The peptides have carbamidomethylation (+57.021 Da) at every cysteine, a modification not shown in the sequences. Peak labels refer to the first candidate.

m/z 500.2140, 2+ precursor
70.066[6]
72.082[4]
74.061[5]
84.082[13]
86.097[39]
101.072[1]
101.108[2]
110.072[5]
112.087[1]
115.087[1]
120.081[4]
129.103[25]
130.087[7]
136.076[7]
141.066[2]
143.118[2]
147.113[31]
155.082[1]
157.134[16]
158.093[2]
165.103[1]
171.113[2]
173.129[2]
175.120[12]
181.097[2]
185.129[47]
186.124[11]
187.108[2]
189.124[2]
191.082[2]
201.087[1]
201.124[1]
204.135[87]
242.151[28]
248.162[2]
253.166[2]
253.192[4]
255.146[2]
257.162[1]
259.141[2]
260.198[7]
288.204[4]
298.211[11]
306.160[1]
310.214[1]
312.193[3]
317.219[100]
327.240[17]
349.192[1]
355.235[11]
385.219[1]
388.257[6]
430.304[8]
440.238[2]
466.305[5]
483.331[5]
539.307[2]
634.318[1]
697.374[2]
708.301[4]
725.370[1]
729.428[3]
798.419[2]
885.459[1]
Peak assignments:
| m/z | ion |
|---|---|
| 175.120 | y1 +R |
| 306.160 | y2 +M |
| 708.301 | y6 |
| 158.093 | y1-17 |
| 101.072 | immonium Q |
| 112.087 | immonium R-17 |
| 136.076 | immonium Y |
Candidates: {"YQSADEMR": "very likely, 90%"}
Modifications: none | Monoisotopic mass: 998.4127 Da | Error: +0.7 ppm | Explained intensity: 5% | From protein: non-specific serine/threonine protein kinase (pknB1, A0ABY3Z2C0) | Stretches of unproven order: Y1-Q2, S3-E6

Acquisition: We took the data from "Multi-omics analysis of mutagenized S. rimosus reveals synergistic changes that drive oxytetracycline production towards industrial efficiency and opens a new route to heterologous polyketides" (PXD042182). The biological source of the sample is Streptomyces rimosus subsp. rimosus. The sample: material: cells. Digestion of the proteins employed trypsin. MS/MS acquired on Q Exactive HF. Processing: isotope clusters collapsed and converted to charge 1; other peaks left as measured.